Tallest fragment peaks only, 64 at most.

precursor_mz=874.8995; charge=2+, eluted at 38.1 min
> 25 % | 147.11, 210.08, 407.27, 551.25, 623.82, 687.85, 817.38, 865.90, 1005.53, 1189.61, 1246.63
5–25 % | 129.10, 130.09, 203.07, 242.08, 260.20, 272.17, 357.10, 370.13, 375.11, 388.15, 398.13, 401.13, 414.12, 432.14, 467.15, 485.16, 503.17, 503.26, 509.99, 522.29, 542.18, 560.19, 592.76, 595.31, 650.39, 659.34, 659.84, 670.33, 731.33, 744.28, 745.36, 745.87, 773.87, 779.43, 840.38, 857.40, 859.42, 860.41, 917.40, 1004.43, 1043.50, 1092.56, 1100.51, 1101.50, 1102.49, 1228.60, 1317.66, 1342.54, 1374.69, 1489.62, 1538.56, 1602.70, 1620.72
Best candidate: DSGDGAGPSPEEKDFLK [secure, 99%]
Calculated mass: 1747.7901 Da | Precursor mass error: -3.2 ppm | Explained intensity: 76% | Bond coverage: 15 of 16 | From protein: G-patch domain and KOW motifs-containing protein (GPKOW, Q92917) | Precursor neutral mass: 1747.784 Da | Stretches of unproven order: P10-E11
Matched peaks: y11 1246.63, y13++ 687.85, y10 1189.61, y8 1005.53, y11++ 623.82, precursor-H2O++ 865.90, y16++ 817.38, y1 147.11, y3 407.27, b6 503.17, b7 560.19, b6-H2O 485.16, y15++ 773.87, y2 260.20, y1-H2O 129.10, y5 650.39, y9 1092.56, y12++ iso1 659.84, y4 522.29, b5 432.14, b7-H2O 542.18, b14 1342.54, y6 779.43, y1-NH3 130.09, y10++ 595.31, y12++ 659.34, y8++ 503.26, y12 1317.66, b2 203.07, b4 375.11, y13 1374.69, b3-H2O 242.08, b4-H2O 357.10, b9 744.28, b15 1489.62, b16 1602.70, b5-H2O 414.12, y14++ 745.36

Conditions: Species: Homo sapiens. Fragmentation method: HCD.